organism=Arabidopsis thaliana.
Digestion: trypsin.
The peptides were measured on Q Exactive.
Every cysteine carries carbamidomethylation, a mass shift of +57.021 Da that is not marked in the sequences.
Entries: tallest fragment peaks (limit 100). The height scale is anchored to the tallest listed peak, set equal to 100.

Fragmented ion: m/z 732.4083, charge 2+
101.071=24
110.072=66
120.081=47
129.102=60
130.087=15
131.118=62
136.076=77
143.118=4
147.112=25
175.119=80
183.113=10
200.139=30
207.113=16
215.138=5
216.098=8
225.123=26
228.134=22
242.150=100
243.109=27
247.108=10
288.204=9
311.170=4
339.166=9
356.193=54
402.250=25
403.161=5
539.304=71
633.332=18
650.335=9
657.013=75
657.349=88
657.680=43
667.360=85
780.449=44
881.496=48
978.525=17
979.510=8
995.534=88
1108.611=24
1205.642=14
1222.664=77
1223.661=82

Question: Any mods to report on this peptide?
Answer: No, none.

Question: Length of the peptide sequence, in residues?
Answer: It contains 12 residues.

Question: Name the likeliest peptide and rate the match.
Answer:
  IQNLNTLQHNLR	high

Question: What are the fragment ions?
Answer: 101.071 = immonium Q; 110.072 = immonium H; 175.119 = y1; 200.139 = internal NL-CO; 215.138 = internal TL; 216.098 = internal NT; 225.123 = b2-NH3; 228.134 = internal NL; 242.150 = b2; 243.109 = internal QN; 288.204 = y2; 339.166 = b3-NH3; 356.193 = b3; 402.250 = y3; 539.304 = y4; 650.335 = y5-NH3; 667.360 = y5; 780.449 = y6; 881.496 = y7; 995.534 = y8; 1108.611 = y9; 1205.642 = y10-NH3; 1222.664 = y10; 1223.661 = y10 isotope

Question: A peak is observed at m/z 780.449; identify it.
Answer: Peak m/z 780.449 -> y6: the last 6 residues (LQHNLR), charge 1+.